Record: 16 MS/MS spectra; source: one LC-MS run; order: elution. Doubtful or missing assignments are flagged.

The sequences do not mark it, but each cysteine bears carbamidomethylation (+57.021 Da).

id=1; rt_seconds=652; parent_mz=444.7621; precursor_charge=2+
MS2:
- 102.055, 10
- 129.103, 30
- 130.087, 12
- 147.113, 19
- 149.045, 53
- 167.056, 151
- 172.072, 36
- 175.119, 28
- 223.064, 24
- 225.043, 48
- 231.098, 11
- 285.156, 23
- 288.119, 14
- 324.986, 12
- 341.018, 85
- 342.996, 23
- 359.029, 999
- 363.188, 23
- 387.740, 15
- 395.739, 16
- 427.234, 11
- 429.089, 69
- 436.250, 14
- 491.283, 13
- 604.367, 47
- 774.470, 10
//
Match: NGIIKTDK, 0.90
Fragment annotation:
- y5, 604.367
- b2, 172.072
- y1-H2O, 129.103
- y3, 363.188
- b3, 285.156
- y1, 147.113
- y7++, 387.740
- precursor-NH3++, 436.250
- y4, 491.283
- y1-NH3, 130.087
- y7, 774.470

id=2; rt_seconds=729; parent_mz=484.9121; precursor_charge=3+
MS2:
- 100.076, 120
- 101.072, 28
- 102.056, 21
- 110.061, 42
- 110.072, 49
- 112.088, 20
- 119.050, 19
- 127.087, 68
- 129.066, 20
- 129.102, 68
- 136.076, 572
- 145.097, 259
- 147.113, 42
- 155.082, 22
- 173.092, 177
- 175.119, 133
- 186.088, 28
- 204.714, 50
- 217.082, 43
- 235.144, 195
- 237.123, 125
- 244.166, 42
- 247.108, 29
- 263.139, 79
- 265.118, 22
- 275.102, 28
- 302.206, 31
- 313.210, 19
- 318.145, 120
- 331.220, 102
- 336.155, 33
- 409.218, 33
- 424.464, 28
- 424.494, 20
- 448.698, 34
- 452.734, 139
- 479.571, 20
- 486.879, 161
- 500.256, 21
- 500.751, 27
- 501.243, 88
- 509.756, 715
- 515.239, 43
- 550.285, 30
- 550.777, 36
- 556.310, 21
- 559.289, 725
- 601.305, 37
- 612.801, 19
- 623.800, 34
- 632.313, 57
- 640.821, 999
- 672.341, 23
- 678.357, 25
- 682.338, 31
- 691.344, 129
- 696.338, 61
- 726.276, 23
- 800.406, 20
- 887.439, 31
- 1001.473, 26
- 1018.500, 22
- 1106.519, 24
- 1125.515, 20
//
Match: ATYVNSQATGERR, 0.99
Fragment annotation:
- y11++, 640.821
- y10++, 559.289
- y9++, 509.756
- immonium Y, 136.076
- a2, 145.097
- internal YV-CO, 235.144
- b2, 173.092
- y8++, 452.734
- y1, 175.119
- y12++, 691.344
- internal TY-CO, 237.123
- b3-H2O, 318.145
- y2, 331.220
- y9-NH3++, 501.243
- internal YV, 263.139
- y11-NH3++, 632.313
- y5-NH3, 601.305
- y10-NH3++, 550.777
- b3, 336.155
- y7++, 409.218
- y12-H2O++, 682.338
- y8-NH3, 887.439
- y10-H2O++, 550.285
- internal TY-H2O, 247.108
- immonium Q, 101.072
- y9-H2O++, 500.751
- y9-NH3, 1001.473
- y6-NH3, 672.341
- b2-H2O, 155.082
- internal TY, 265.118
- y9, 1018.500
- immonium E, 102.056
- y4-NH3, 500.256
- y7-NH3, 800.406
- immonium R-NH3, 112.088
- y2-H2O, 313.210

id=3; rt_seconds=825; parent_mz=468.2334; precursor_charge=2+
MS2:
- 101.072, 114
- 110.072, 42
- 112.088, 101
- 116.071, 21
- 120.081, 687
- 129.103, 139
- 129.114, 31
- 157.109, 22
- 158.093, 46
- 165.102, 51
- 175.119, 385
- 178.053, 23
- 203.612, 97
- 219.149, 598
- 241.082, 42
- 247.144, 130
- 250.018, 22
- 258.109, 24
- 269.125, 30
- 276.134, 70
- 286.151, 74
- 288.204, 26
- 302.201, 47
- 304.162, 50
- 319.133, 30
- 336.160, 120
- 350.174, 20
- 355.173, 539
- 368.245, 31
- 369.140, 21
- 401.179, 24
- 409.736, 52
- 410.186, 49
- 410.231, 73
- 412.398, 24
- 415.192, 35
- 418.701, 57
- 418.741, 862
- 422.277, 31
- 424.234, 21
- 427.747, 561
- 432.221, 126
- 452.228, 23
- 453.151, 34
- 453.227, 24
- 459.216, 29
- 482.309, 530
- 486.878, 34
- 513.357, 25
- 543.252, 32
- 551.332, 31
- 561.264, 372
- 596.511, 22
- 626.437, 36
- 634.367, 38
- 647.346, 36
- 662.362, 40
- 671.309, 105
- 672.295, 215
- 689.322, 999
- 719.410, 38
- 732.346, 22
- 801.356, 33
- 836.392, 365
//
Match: VFQEQER, 0.99
Fragment annotation:
- y5, 689.322
- immonium F, 120.081
- a2, 219.149
- y1, 175.119
- y4, 561.264
- y6, 836.392
- y5-NH3, 672.295
- b2, 247.144
- y3, 432.221
- y5-H2O++, 336.160
- immonium Q, 101.072
- y5-H2O, 671.309
- immonium R-NH3, 112.088
- y2-H2O, 286.151
- internal FQ, 276.134
- y6++, 418.701
- y2, 304.162
- y6-NH3++, 410.186
- y1-NH3, 158.093
- y3-NH3, 415.192
- y4-H2O, 543.252
- immonium R, 129.114
- internal QE, 258.109
- y1-H2O, 157.109

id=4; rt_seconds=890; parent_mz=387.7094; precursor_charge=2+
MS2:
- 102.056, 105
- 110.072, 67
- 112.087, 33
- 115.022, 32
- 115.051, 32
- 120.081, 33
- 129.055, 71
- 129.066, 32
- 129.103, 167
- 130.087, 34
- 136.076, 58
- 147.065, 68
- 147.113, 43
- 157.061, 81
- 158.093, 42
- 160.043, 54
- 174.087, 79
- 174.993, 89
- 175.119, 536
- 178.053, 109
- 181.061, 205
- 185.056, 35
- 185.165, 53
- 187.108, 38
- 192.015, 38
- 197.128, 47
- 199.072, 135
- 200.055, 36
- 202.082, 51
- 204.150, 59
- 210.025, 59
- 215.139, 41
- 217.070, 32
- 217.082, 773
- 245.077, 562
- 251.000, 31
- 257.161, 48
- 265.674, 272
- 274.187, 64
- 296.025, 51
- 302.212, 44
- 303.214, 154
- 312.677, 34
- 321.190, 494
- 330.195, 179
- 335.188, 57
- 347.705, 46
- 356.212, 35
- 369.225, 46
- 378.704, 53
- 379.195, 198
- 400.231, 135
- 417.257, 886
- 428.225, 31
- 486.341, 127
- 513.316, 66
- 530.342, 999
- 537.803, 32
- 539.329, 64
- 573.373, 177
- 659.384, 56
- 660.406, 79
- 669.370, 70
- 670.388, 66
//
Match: EDLRGGK, 0.60 / DELRGGK, 0.05 / none of these, 0.35
Two adjacent residues could be the other way round.
Fragment annotation (first sequence):
- y5, 530.342
- y4, 417.257
- a2, 217.082
- b2, 245.077
- y5++, 265.674
- precursor-NH3++, 379.195
- y1-H2O, 129.103
- y4-NH3, 400.231
- a1, 102.056
- y5-NH3, 513.316
- precursor-H2O++, 378.704
- y5-NH3++, 257.161
- y1, 147.113
- y2-NH3, 187.108
- y1-NH3, 130.087
- immonium R-NH3, 112.087
- internal GG, 115.051

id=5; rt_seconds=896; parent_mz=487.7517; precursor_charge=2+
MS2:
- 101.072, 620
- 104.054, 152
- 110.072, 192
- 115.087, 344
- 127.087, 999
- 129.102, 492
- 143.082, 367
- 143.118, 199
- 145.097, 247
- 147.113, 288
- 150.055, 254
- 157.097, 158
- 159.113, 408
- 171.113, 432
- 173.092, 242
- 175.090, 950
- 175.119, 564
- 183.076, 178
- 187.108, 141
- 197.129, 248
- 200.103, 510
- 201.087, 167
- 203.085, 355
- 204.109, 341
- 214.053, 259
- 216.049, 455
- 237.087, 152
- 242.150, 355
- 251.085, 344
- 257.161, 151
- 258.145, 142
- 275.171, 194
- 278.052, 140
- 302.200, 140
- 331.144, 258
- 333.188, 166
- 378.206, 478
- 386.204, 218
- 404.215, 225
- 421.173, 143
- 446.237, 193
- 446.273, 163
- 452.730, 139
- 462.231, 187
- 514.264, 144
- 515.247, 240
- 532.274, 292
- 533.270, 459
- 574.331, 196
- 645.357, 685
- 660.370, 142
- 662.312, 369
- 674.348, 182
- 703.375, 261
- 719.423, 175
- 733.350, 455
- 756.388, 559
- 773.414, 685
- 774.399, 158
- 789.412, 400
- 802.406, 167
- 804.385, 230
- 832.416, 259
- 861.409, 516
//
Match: LGAAEASAER, 0.99
Fragment annotation:
- y1, 175.119
- y9, 861.409
- internal GAA, 200.103
- y5, 533.270
- y7, 733.350
- b2, 171.113
- y6, 662.312
- b3, 242.150
- y8, 804.385
- a2, 143.118
- y4, 462.231

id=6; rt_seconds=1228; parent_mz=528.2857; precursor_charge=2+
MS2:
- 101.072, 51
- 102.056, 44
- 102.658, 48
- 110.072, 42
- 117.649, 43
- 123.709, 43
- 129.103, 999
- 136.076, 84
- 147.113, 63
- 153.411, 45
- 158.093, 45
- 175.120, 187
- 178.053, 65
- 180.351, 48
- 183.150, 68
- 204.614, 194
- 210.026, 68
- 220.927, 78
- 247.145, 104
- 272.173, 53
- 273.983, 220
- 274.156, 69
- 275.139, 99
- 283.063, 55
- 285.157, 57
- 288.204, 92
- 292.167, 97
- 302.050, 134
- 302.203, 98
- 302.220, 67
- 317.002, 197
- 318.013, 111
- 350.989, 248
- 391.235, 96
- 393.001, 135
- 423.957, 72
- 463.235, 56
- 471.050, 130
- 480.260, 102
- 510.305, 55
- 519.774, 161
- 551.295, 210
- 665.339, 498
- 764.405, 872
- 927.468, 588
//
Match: KYVNAFSAR, 0.99
Fragment annotation:
- y7, 764.405
- y8, 927.468
- y6, 665.339
- y5, 551.295
- y1, 175.120
- precursor-NH3++, 519.774
- y4, 480.260
- b2-NH3, 275.139
- b2, 292.167
- b3, 391.235
- immonium Y, 136.076
- b2-H2O, 274.156
- internal VNA, 285.157
- y4-NH3, 463.235
- y1-NH3, 158.093

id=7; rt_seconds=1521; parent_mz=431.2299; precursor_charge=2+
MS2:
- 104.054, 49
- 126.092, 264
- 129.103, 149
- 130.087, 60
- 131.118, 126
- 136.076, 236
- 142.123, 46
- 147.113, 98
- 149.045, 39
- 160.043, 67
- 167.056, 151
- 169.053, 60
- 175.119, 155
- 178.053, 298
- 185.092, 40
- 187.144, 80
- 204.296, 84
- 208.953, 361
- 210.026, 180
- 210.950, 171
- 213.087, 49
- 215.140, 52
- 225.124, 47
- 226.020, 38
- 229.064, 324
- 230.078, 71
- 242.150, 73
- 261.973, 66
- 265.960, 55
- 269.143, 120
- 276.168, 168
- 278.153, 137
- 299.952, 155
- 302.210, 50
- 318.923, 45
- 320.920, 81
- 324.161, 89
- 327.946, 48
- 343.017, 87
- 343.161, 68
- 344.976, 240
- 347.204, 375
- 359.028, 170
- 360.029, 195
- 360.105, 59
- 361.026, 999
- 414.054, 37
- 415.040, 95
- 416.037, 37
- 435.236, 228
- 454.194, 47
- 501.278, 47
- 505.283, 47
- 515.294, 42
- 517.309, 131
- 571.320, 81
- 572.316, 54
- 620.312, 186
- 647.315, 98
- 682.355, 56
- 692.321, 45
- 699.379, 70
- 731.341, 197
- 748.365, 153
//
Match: LQDNIMK, 0.90
Fragment annotation:
- y6-NH3, 731.341
- y5, 620.312
- y6, 748.365
- y1-H2O, 129.103
- y2, 278.153
- y1, 147.113
- b2, 242.150
- y1-NH3, 130.087
- immonium M, 104.054
- b2-NH3, 225.124
- b4-NH3, 454.194
- y4, 505.283

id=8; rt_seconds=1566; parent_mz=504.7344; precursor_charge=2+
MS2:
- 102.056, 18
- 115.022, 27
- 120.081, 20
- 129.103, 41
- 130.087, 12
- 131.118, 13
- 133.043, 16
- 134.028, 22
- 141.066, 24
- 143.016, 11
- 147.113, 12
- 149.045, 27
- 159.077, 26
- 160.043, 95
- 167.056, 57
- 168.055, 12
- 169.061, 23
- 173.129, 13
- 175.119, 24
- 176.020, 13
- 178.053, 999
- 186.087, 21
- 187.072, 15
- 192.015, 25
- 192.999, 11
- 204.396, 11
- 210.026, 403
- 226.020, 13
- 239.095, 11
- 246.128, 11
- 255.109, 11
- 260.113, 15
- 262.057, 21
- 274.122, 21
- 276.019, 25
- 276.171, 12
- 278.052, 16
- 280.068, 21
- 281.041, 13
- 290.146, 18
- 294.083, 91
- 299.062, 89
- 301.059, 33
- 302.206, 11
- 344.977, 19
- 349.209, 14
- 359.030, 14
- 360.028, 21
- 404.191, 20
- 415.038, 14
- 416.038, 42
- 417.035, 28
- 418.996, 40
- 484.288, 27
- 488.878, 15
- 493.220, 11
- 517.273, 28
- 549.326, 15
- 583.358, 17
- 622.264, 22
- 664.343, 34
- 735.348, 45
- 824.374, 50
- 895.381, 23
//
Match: ICIECGTR, 0.90
Fragment annotation:
- y6, 735.348
- y1, 175.119
- y7, 895.381
- y5, 622.264
- b2, 274.122
- immonium E, 102.056
- immonium C(cam), 133.043
- y2, 276.171
- y4, 493.220
- a2, 246.128

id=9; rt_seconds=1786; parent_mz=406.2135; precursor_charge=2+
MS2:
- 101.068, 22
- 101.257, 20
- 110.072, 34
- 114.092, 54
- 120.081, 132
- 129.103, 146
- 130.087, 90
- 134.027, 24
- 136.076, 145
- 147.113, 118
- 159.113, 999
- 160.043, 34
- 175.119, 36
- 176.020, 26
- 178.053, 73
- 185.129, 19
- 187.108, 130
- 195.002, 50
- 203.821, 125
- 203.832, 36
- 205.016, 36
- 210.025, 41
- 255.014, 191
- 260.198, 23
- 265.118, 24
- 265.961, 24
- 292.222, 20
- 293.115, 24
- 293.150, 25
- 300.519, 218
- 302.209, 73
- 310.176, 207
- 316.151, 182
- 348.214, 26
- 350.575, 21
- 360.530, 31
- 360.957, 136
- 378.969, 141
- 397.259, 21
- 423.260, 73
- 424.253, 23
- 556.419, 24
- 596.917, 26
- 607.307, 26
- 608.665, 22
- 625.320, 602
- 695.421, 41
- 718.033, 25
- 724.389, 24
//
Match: SVSDLYK, 0.95
Fragment annotation:
- a2, 159.113
- y5, 625.320
- y2, 310.176
- internal SDL, 316.151
- y1-H2O, 129.103
- immonium Y, 136.076
- b2, 187.108
- y1, 147.113
- y1-NH3, 130.087
- y3, 423.260
- y5-H2O, 607.307
- y2-NH3, 293.150
- y6, 724.389

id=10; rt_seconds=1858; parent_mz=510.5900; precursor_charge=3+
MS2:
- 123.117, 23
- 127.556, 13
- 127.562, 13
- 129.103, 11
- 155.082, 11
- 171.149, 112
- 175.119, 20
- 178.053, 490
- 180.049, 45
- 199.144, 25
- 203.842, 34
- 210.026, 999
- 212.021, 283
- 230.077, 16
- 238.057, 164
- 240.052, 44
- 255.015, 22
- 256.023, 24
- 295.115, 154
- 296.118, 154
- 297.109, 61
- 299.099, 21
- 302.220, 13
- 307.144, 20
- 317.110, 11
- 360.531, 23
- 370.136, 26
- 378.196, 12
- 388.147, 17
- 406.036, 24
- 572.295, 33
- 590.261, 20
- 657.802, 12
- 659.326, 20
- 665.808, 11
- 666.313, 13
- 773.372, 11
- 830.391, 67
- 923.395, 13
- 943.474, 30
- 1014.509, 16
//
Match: VVDNSALGNSPYHR at M+1, 0.90
Fragment annotation:
- a2, 171.149
- y7, 830.391
- y4, 572.295
- y8, 943.474
- b2, 199.144
- y5, 659.326
- y1, 175.119
- y9, 1014.509
- y12++ M+1, 666.313
- y6, 773.372
- y12++, 665.808

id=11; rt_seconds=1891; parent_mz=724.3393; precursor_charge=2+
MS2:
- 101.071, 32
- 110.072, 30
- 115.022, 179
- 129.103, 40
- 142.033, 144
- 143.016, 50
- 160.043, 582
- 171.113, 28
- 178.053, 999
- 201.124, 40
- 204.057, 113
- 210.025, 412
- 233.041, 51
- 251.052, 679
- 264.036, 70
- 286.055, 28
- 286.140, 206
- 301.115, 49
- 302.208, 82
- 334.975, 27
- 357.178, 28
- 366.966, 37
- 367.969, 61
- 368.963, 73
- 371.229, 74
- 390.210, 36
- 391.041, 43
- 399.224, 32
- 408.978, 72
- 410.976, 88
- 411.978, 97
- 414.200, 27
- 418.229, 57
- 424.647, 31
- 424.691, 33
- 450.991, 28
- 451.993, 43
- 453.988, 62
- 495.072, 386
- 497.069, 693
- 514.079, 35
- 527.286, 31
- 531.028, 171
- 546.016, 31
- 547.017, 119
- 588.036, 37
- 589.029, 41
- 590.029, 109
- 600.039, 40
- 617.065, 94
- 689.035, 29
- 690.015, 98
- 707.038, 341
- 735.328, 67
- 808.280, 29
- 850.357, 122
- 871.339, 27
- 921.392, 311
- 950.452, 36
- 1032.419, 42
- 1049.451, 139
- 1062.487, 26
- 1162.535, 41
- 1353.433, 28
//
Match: LGDLQADSEESQR, 0.90
Fragment annotation:
- y8, 921.392
- b3, 286.140
- y9, 1049.451
- y7, 850.357
- a4, 371.229
- y6, 735.328
- y9-NH3, 1032.419
- y10, 1162.535
- y3, 390.210
- immonium Q, 101.071
- b4, 399.224
- b5, 527.286
- b2, 171.113

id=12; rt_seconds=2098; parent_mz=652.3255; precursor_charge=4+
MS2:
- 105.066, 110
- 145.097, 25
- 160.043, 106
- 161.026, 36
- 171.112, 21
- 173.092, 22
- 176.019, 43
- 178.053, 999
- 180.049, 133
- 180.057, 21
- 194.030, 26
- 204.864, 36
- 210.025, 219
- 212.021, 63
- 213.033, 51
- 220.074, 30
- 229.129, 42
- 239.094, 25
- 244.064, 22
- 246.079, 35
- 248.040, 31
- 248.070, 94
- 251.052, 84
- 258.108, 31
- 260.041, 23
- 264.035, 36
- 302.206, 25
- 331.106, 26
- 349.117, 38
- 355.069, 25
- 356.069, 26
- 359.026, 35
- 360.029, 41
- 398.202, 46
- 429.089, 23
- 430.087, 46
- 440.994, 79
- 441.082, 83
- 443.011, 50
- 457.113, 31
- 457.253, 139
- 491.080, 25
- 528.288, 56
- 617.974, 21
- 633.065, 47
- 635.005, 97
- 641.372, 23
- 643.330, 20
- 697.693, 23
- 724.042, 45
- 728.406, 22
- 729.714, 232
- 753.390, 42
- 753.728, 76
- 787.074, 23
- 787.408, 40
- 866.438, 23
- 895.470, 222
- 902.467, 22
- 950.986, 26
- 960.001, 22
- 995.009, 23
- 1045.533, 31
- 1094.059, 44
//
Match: SCTAPTAQPHDRPLTASSSLAPGQR, 0.90
Fragment annotation:
- y21+++, 729.714
- y17++, 895.470
- y4, 457.253
- b2, 248.070
- y22+++ M+1, 753.728
- y5, 528.288
- internal PTAQ, 398.202
- y21++, 1094.059
- y22+++, 753.390
- y4++, 229.129
- y23+++ M+1, 787.408
- b3, 349.117
- y20++, 1045.533
- a2, 220.074
- b3-H2O, 331.106
- y18-NH3++, 950.986
- y6, 641.372
- y23+++, 787.074
- y19++, 995.009
- y7, 728.406
- y9, 902.467

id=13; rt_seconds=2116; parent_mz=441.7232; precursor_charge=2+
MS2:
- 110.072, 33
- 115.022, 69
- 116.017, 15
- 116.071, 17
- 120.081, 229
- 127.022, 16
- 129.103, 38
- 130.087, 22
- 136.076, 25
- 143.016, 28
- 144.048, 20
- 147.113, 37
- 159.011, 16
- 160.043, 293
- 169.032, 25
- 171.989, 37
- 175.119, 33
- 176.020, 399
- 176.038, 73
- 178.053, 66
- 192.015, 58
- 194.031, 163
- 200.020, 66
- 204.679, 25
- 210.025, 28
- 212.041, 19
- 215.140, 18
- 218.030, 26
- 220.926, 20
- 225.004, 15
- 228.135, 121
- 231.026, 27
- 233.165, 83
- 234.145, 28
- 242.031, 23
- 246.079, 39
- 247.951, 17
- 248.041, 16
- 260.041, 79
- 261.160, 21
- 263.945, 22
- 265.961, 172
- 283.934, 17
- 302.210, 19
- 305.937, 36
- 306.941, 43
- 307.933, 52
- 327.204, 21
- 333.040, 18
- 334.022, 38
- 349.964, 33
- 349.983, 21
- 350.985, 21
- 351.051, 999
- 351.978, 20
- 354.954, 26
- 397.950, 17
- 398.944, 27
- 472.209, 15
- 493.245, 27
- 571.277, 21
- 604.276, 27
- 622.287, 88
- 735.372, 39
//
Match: FLEMQSK, 0.90
Fragment annotation:
- immonium F, 120.081
- y5, 622.287
- a2, 233.165
- y6, 735.372
- y1-H2O, 129.103
- y1, 147.113
- y2, 234.145
- y5-H2O, 604.276
- y4, 493.245
- y1-NH3, 130.087
- b2, 261.160

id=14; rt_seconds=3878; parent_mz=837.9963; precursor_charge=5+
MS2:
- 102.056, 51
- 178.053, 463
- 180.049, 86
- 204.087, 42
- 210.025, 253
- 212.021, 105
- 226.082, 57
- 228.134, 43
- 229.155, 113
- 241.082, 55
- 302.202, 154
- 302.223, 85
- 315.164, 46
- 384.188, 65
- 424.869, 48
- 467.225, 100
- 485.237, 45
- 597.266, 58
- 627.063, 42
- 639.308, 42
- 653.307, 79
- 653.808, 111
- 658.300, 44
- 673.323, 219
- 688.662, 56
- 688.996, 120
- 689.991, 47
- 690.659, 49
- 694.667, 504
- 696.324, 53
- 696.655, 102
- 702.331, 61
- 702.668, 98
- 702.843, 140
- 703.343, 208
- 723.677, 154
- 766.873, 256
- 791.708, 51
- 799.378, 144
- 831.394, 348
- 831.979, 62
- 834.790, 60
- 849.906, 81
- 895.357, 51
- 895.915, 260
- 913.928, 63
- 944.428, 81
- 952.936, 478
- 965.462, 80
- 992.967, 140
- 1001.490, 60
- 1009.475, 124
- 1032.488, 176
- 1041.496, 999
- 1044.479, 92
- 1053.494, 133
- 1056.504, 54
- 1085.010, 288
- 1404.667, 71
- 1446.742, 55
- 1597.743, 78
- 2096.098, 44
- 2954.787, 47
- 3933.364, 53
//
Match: VDLHTSGEHSELVQEENLSPGTQTPSNDKASMLQEYSK, 0.90
Fragment annotation:
- y19++, 1041.496
- y19+++, 694.667
- b17++, 952.936
- b15++, 831.394
- y20++, 1085.010
- b16++, 895.915
- b14++, 766.873
- b18+++, 673.323
- b13++ M+1, 703.343
- y19-H2O++, 1032.488
- y20+++, 723.677
- y14++, 799.378
- y18++, 992.967
- b13++, 702.843
- b18++, 1009.475
- b12++ M+1, 653.808
- internal DLHT, 467.225
- b19+++ M+1, 702.668
- b19-NH3++, 1044.479
- b17-NH3++, 944.428
- y15++, 849.906
- b12++, 653.307
- y14, 1597.743
- b13, 1404.667
- internal PGTQ, 384.188
- y16++, 913.928
- b19+++, 702.331
- y9, 1056.504
- immonium E, 102.056
- internal PGTQT, 485.237
- internal VQ, 228.134

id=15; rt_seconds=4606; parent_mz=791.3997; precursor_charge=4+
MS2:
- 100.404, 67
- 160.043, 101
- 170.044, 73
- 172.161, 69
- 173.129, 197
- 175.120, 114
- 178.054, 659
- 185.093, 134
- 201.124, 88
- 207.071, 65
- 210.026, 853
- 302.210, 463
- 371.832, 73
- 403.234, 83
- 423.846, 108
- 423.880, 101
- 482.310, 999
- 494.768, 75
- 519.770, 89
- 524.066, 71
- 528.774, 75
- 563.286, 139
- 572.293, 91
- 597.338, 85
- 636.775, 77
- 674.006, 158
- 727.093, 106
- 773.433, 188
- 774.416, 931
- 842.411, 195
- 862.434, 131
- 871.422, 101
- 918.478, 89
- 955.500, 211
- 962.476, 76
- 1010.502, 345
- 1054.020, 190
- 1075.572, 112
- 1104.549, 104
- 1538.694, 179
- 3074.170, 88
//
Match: SPVKPMDSITSPSIAELHNSVTNCDPPLR, 0.90
Fragment annotation:
- y4, 482.310
- y18++, 1010.502
- b9, 955.500
- b8, 842.411
- y19++, 1054.020
- y18+++, 674.006
- b11-H2O++, 563.286
- b2, 185.093
- y1, 175.120
- y20++, 1104.549
- y7, 871.422
- b11++, 572.293
- b10-H2O++, 519.770
- y5, 597.338
- b10++, 528.774

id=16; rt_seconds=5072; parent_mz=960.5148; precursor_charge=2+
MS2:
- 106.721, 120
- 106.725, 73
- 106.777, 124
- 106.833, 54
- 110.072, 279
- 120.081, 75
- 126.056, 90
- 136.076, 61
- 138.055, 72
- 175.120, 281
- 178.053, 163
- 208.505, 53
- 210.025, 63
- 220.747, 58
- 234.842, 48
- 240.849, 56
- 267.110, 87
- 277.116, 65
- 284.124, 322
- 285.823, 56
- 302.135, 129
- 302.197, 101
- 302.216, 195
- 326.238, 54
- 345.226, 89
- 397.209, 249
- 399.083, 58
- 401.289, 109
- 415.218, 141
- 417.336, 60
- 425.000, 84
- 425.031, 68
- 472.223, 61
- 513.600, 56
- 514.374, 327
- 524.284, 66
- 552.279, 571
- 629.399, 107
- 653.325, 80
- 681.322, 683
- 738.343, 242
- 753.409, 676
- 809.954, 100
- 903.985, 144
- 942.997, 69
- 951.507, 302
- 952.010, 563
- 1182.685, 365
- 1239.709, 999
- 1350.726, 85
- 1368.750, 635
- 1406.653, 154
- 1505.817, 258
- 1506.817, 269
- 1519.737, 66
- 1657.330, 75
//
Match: [Acetyl]-ATSLHEGPTNQLDLLIR, 0.99
Fragment annotation:
- y11, 1239.709
- b6, 681.322
- y13++, 753.409
- y12, 1368.750
- b5, 552.279
- precursor-NH3++, 952.010
- y10, 1182.685
- y4, 514.374
- b3-H2O, 284.124
- precursor-H2O++, 951.507
- y1, 175.120
- immonium H, 110.072
- y13 M+1, 1506.817
- y13, 1505.817
- b4-H2O, 397.209
- b7, 738.343
- b13, 1406.653
- y16++, 903.985
- b4, 415.218
- b3, 302.135
- y3, 401.289
- y5, 629.399
- y14++, 809.954
- internal HE, 267.110
- y12-H2O, 1350.726
- a6, 653.325
- a5, 524.284
- b14, 1519.737

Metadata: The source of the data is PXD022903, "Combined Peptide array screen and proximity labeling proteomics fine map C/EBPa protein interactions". Sampled organism(s): Homo sapiens. Experimental condition: strain: NB4; material: cells; extract: neutravidin pulldown of biotinylated proteins; method: BioID, label-free DDA, Q Exactive HF-X. Cleaved with trypsin. The technique used to fragment the peptides was HCD.